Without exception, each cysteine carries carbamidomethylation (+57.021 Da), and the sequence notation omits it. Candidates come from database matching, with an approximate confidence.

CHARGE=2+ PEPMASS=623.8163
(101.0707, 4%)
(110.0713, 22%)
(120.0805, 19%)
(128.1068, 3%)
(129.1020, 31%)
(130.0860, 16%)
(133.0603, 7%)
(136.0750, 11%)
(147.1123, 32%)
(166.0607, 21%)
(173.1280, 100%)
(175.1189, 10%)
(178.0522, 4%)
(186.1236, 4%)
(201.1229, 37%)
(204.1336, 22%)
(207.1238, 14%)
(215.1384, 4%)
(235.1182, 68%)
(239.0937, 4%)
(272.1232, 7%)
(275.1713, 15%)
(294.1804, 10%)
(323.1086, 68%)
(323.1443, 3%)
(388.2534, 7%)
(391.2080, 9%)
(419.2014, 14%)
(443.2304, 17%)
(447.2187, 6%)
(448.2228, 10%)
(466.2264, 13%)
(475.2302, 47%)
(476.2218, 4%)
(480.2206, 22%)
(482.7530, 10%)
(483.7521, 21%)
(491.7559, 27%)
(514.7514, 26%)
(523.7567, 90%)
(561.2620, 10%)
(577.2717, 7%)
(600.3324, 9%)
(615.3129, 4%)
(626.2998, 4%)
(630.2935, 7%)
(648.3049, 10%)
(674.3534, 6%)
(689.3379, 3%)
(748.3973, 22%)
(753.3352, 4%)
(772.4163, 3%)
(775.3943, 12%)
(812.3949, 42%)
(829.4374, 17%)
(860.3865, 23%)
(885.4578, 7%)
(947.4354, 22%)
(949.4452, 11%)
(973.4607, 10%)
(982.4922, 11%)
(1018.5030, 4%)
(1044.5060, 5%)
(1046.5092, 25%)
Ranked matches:
- SIPHSVM(ox)NAFK (99%)
Theoretical neutral mass: 1245.6176 Da; Share of listed intensity explained: 60%; Bond coverage: 6 of 10; Protein: Large ribosomal subunit protein uL10 (rplp0, P22685); Position in protein: 232-242; Precursor neutral mass: 1245.618 Da; Specificity: one end was not made by the enzyme; Order taken from the database: S1-I2, S5-V6, M7-A9
Peak annotations:
a_2 173.1280
y_9^2 523.7567
int. PH 235.1182
y_8^2 475.2302
y_7 812.3949
b_2 201.1229
y_1 147.1123
y_1-18 129.1020
y_9-64^2 491.7559
y_9-18^2 514.7514
y_9 1046.5092
immonium H 110.0713
y_7-64 748.3973
immonium F 120.0805
y_8-64^2 443.2304
y_1-17 130.0860
int. PH-28 207.1238
y_8-18^2 466.2264
y_8 949.4452
y_2 294.1804
y_8-64 885.4578
y_5 626.2998

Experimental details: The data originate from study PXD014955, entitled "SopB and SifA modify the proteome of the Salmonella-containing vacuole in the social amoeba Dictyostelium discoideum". Species in the dataset: Dictyostelium discoideum and Salmonella enterica subsp. enterica serovar Typhimurium str. 14028S. The study asks how the Salmonella Typhimurium effectors SopB and SifA remodel the Salmonella-containing vacuole in the amoeba Dictyostelium discoideum. Fractions enriched in the vacuoles were isolated from amoebae infected with wild-type, sopB or sifA bacteria and analysed by gel-fractionated shotgun proteomics. Recorded for this sample: fraction: gel slice 7. Proteolysis: trypsin. Fragmentation: HCD; instrument: Q Exactive.